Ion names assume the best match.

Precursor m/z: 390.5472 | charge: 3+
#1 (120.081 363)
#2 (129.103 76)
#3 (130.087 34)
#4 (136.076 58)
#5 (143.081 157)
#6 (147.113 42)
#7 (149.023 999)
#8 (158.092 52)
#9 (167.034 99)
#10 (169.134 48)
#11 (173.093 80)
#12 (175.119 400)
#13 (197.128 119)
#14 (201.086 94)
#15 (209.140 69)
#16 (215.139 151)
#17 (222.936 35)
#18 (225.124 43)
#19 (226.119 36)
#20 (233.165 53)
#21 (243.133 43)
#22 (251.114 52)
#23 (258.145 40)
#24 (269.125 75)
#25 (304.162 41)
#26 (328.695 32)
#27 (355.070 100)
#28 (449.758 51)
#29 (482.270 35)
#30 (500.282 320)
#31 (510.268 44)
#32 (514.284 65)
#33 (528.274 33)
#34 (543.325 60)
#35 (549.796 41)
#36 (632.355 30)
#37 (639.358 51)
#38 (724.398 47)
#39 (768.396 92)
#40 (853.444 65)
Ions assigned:
  143.081 b2
  158.092 y1-NH3
  175.119 y1
  304.162 y2
  328.695 y5^2
  449.758 y7^2
  482.270 y4-H2O
  500.282 y4
  514.284 y8^2
  528.274 int. ELER
  549.796 y9^2
  639.358 y5-NH3
  768.396 y6-NH3
Best hit: AAELERPVER
Match confidence: 0.99
Modified residues: none | Theoretical neutral mass: 1168.6200 Da | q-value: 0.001 | Species: Aspergillus fumigatus

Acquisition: Species: Aspergillus fumigatus CEA10. Surface biotinylation, bead disruption, PBS then SDS extraction, streptavidin enrichment, trypsin/Lys-C digestion, nanoLC Q Exactive HF data-dependent MS2 (Top15), two analytical replicates. Experimental condition: strain: CEA10; extract: SDS buffer extract. Proteins were subjected to digestion with trypsin. What were the spectra measured on? Q Exactive HF.